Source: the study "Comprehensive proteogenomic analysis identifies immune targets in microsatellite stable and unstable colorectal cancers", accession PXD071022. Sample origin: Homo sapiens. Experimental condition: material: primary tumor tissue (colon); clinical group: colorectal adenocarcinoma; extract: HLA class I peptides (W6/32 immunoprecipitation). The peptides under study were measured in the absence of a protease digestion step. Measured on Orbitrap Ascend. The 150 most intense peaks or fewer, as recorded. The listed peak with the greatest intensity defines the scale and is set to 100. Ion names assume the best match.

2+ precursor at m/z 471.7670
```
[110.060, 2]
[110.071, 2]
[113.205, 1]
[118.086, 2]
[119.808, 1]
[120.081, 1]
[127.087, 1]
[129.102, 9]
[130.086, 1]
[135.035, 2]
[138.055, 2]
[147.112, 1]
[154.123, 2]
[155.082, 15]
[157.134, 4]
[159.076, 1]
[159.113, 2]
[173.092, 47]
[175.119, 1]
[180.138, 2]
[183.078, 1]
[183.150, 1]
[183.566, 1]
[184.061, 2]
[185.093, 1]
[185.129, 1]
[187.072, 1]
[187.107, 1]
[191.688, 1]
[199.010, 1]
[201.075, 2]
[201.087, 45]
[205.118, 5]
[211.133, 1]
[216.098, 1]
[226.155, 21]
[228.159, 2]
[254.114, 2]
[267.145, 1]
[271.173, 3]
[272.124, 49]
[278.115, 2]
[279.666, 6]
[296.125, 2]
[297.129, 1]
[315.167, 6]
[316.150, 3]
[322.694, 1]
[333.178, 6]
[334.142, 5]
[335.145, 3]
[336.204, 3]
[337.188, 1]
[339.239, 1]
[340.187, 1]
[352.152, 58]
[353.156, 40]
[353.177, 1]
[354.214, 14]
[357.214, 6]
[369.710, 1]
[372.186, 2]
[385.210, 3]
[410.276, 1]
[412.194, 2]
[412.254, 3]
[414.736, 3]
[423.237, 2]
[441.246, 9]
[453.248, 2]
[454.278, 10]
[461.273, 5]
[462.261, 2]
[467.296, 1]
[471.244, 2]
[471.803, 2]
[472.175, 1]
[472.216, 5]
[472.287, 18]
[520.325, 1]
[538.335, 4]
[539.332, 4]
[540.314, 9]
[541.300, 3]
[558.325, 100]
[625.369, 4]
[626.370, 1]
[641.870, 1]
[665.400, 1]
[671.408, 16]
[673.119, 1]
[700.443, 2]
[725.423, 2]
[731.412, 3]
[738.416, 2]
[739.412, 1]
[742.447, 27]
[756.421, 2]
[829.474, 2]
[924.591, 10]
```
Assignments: 118.086 (y1), 205.118 (y2), 333.178 (y3), 461.273 (y4), 558.325 (y5), 279.666 (y5^2), 671.408 (y6), 336.204 (y6^2), 742.447 (y7), 201.087 (b2), 272.124 (b3), 385.210 (b4), 738.416 (b7), 369.710 (b7^2), 187.107 (y2-18), 315.167 (y3-18), 316.150 (y3-17), 540.314 (y5-18), 541.300 (y5-17), 725.423 (y7-17), 183.078 (b2-18), 254.114 (b3-18), 173.092 (a2), 357.214 (a4), 157.134 (internal-AL-28), 185.129 (internal-AL), 216.098 (internal-QS), 226.155 (internal-PK), 339.239 (internal-LPK), 354.214 (internal-PKQ), 410.276 (internal-ALPK), 441.246 (internal-PKQS), 467.296 (internal-LPKQ), 739.412 (b7 iso1)
First choice: AEALPKQSV
Confidence in the match: near certain
Alternatives: none in contention
Mods: none
Molecular formula: C41H71N11O14
Calculated mass: 941.5182 Da
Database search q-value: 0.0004
Organism: Homo sapiens
Measured neutral mass: 941.519 Da
Order not fixed by the main ion series: A1-E2